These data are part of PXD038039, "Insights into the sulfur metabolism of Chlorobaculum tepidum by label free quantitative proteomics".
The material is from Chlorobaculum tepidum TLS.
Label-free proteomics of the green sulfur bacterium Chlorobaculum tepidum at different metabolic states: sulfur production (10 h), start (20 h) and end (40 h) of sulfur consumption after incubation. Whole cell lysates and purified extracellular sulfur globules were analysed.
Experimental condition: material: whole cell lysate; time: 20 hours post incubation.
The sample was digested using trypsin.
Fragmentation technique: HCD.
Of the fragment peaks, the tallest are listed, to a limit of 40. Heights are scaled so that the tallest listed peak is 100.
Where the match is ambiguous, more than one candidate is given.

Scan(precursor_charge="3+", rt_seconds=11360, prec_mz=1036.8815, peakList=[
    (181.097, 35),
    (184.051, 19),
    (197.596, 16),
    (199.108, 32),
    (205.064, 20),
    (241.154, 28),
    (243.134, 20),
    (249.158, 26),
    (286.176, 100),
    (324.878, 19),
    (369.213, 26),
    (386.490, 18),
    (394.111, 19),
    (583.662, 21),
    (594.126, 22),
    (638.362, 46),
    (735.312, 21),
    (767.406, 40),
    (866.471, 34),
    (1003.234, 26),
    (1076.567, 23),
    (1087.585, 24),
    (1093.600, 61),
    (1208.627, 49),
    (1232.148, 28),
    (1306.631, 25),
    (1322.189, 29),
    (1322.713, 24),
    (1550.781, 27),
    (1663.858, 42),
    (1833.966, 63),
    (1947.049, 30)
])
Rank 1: TAIYPTPTIGM(ox)IGLLDNIDNLVESTFRK
Confidence: fairly high
Formula: C139H226N34O44S; Calculated monoisotopic mass: 3107.6213 Da; Precursor mass error: +0.4 ppm; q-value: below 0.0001
Fragment annotation: int(PT-H2O) = 181.10; int(PT) = 199.11; int(GM(ox)) = 205.06; b3+ = 286.18; int(PTIG) = 369.21; y5+ = 638.36; y6+ = 767.41; y7+ = 866.47; y9-NH3+ = 1076.57; y9+ = 1093.60; y10+ = 1208.63; y24-NH3++ = 1322.19; y13+ = 1550.78; y14+ = 1663.86; y16+ = 1833.97; y17+ = 1947.05